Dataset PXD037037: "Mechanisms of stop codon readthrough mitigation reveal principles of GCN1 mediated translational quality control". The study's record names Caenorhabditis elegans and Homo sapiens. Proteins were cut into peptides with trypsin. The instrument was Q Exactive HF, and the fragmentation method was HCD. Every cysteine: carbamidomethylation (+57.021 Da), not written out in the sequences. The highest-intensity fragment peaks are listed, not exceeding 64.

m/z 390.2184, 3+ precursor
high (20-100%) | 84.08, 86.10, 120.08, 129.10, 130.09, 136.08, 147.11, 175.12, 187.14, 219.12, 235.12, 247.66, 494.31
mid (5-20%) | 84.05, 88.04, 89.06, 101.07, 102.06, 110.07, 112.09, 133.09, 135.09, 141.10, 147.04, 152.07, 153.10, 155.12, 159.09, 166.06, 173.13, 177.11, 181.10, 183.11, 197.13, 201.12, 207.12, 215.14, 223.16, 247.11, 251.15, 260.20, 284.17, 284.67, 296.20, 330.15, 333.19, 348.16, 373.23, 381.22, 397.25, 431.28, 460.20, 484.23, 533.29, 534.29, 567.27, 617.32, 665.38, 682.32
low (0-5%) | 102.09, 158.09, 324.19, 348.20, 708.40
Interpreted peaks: {"imm. K-NH3": 84.08, "imm. L/I": 86.10, "imm. D": 88.04, "imm. H": 110.07, "y1-H2O+": 129.10, "y1-NH3+": 130.09, "y1+": 147.11, "b2-CH4SO+": 183.11, "a2+": 219.12, "b2+": 247.11, "y4++": 247.66, "y2+": 260.20, "b3-H2O+": 330.15, "b3+": 348.16, "int(PHI)": 348.20, "y3+": 397.25, "y4+": 494.31, "y6+": 708.40}
Suggested sequence: M[+15.9949]VTIVDPHIK (0.99)
Molecular formula: C52H89N13O15S | Theoretical neutral mass: 1167.6322 Da | Cleavages seen: 7 of 9 | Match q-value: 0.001 | Source protein: Glucosidase II subunit alpha (aagr-3, Q20239) | Position in protein: 437-446 | Organism: Caenorhabditis elegans